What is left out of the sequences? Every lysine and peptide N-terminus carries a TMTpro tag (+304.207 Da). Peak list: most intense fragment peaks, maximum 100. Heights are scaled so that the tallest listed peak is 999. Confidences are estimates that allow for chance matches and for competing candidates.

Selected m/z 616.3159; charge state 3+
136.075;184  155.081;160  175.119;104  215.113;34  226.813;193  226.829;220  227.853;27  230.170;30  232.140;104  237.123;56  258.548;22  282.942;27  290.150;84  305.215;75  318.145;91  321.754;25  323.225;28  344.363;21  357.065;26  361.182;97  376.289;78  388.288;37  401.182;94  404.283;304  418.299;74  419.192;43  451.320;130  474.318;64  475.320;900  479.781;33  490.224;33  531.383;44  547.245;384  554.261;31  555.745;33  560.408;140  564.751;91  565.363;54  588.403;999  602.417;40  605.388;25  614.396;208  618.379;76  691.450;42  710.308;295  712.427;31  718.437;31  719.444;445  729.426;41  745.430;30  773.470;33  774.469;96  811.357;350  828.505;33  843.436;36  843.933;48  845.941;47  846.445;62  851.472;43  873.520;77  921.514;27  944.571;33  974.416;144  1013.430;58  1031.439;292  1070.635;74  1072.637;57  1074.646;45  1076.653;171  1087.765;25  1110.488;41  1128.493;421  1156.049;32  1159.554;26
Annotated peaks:
175.119	y1+
232.140	y2+
361.182	y3+
490.224	y4+
547.245	y5+
710.308	y6+
811.357	y7+
974.416	y8+
1031.439	y9+
1128.493	y10+
564.751	y10++
404.283	b1+
475.320	b2+
588.403	b3+
719.444	b4+
873.520	b6+
215.113	y2-NH3+
1013.430	y9-H2O+
1110.488	y10-H2O+
555.745	y10-H2O++
376.289	a1+
560.408	a3+
691.450	a4+
155.081	int(PG)
318.145	int(PGY)
419.192	int(PGYT)
136.075	Y immonium
305.215	intact tag
Proposed peptides: {"VAIMPGYTYGEEGR": "99%"}
Modifications: only the fixed ones
Theoretical neutral mass: 1845.9256 Da
Backbone bonds with an ion: 13 of 13
Neutral mass: 1845.926 Da
Residues the ladder does not order: none

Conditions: Proteins were proteolysed with trypsin. Measured on Orbitrap Fusion Lumos.